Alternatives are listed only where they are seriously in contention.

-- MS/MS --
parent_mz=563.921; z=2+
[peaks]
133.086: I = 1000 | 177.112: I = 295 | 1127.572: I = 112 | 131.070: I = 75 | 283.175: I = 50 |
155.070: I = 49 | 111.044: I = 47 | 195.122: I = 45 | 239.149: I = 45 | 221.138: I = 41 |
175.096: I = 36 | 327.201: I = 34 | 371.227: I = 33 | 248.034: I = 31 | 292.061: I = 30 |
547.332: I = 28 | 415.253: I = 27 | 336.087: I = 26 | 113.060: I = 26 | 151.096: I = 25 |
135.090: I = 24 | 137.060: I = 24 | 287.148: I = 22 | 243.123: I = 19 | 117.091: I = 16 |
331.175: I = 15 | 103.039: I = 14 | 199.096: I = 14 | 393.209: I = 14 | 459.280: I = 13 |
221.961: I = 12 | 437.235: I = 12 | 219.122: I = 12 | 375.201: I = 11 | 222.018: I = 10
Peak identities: nothing assigned
Suggested sequence: unassigned
Neutral mass: 1125.827 Da

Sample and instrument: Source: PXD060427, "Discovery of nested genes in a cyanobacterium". The sample was prepared from Synechocystis sp. PCC 6803. The sample: strain: PCC 6803 wild type; material: cells; genotype: wild type carrying rhamnose-inducible FLAG-tagged protein plasmid; medium: CD medium, high-density cultivation; time: 24 h after rhamnose induction; extract: anti-FLAG co-immunoprecipitation eluate. The sample was digested using trypsin. Spectrometer: Q Exactive HF. Fragments with a clear isotope pattern were recalculated as singly charged ions.